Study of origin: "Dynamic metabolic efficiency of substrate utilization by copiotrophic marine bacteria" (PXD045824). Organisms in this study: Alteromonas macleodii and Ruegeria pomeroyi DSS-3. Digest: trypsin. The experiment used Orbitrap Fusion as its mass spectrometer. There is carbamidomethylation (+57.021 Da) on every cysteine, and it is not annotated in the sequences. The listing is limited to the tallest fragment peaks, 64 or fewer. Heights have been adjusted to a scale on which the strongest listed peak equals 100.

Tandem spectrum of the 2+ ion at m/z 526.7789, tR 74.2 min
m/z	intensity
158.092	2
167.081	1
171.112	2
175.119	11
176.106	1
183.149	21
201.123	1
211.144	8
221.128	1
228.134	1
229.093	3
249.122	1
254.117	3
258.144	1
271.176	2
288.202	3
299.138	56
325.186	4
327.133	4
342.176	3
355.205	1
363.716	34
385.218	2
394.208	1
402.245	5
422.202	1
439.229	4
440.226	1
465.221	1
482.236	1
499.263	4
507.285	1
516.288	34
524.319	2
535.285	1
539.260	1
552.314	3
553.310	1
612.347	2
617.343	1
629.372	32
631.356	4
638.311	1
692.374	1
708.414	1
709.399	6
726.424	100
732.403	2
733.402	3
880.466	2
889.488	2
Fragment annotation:
175.119  y1
288.202  y2
402.245  y3
516.288  y4
629.372  y5
726.424  y6
363.716  y6++
889.488  y7
327.133  b2
158.092  y1-NH3
271.176  y2-NH3
385.218  y3-NH3
499.263  y4-NH3
612.347  y5-NH3
709.399  y6-NH3
355.205  y6-NH3++
299.138  a2
183.149  int. PL-CO
211.144  int. PL
228.134  int. LN
229.093  int. NN
325.186  int. PLN
342.176  int. LNN
439.229  int. PLNN
552.314  int. PLNNI
First choice: YYPLNNIR
Confidence: 99%
Lower-ranked matches: none
Modified residues: none
Formula: C49H73N13O13
Mass error: -1.7 ppm
Bond coverage: 7 of 7
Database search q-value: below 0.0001
From protein: 2-oxoglutarate dehydrogenase E1 component (sucA, Q5LXC7)
Taxon: Ruegeria pomeroyi
Measured neutral mass: 1051.543 Da
Order taken from the database: none